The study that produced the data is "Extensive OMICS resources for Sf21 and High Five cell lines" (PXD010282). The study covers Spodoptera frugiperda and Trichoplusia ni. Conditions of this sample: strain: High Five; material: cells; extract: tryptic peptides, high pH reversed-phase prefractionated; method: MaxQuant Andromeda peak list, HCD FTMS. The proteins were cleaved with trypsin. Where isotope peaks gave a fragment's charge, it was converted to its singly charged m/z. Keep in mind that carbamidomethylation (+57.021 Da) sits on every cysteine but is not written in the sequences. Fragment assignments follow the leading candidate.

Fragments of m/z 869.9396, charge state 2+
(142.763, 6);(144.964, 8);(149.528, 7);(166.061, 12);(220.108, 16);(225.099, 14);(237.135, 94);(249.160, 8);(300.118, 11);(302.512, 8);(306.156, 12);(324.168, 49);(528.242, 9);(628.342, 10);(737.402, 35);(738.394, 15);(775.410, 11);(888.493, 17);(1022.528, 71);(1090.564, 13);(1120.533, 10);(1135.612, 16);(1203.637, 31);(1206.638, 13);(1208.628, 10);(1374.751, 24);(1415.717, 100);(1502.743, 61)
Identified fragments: [(225.099, "HS internal"), (237.135, "b2"), (300.118, "SPD internal"), (306.156, "b3-H2O"), (324.168, "b3"), (628.342, "y5"), (775.410, "y6"), (888.493, "y7"), (1203.637, "y10"), (1415.717, "y12"), (1502.743, "y13")]
Ranking:
1. VHSPDLSDIFPNIER (confidence 99%)
Modifications: none; Theoretical neutral mass: 1737.8686 Da; Error: -2.3 ppm; Bonds covered: 6 of 14; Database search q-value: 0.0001; From protein: Inner centromere protein A isoform X1 (LOC113502905, A0A7E5WIE1); Protein positions: 836-850; Taxon: Trichoplusia ni; Neutral mass: 1737.865 Da; Order not fixed by the main ion series: V1-H2, P4-D5, L6-D8, P11-R15